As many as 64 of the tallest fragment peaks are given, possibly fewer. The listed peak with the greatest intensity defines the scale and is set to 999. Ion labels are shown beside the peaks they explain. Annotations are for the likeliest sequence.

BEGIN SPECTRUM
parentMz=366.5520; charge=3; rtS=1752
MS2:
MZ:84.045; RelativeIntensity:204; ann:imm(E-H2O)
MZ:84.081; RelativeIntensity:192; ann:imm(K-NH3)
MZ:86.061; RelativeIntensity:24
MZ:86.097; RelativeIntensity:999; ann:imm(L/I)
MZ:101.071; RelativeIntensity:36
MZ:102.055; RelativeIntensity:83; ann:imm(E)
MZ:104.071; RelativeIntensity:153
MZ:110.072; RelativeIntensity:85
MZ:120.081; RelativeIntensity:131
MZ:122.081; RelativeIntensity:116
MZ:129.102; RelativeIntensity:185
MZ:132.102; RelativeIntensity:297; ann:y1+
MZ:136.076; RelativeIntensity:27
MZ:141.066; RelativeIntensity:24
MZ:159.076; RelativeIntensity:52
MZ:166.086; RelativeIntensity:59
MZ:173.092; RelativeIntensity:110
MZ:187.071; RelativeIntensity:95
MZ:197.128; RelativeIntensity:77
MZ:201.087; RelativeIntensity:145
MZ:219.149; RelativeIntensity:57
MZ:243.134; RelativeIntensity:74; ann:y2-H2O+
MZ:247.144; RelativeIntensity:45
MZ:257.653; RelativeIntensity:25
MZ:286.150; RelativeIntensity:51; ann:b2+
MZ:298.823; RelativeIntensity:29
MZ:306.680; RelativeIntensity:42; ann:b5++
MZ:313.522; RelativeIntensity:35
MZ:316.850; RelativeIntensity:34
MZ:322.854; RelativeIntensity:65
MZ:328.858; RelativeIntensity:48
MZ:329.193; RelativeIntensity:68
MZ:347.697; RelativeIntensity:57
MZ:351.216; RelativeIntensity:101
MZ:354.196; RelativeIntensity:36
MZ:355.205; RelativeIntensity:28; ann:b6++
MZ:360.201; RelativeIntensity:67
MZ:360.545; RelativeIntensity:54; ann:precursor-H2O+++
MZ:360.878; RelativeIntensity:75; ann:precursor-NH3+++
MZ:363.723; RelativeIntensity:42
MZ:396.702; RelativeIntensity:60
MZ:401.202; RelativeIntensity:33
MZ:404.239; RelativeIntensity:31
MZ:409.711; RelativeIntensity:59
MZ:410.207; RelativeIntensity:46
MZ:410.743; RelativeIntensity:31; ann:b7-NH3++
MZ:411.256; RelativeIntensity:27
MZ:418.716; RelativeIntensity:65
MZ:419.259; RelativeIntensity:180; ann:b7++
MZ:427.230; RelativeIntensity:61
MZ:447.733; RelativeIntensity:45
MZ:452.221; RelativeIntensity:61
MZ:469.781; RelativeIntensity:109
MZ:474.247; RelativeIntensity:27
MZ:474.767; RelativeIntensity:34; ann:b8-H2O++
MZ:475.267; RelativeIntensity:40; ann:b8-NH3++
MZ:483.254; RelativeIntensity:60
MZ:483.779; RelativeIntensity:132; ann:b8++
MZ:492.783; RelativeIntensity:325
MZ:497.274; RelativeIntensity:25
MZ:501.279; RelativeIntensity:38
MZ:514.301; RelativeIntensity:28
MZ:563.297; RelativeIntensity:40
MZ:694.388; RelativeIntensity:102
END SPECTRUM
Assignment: RELGRPKEL
Match confidence: 98%
Modifications: none
Elemental formula: C47H84N16O14
Mass error: -1.0 ppm
Backbone bonds with an ion: 5 of 8
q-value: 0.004
Measured neutral mass: 1096.634 Da
Order not shown by the fragments: R1-E2, L3-R5

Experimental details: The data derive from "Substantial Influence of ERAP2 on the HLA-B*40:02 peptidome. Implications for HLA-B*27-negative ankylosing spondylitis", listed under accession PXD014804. Taxon: Homo sapiens. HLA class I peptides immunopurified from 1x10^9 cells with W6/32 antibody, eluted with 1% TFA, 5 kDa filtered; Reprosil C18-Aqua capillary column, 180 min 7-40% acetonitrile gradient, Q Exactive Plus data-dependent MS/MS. Recorded for this sample: strain: HMy2.C1R transfected with HLA-B*40:02; material: B lymphoblastoid cells; extract: HLA class I-bound peptides (W6/32 immunoaffinity, acid elution). Was there a digestion step? No, the peptides were measured without protease treatment. Precursor fragmentation: HCD.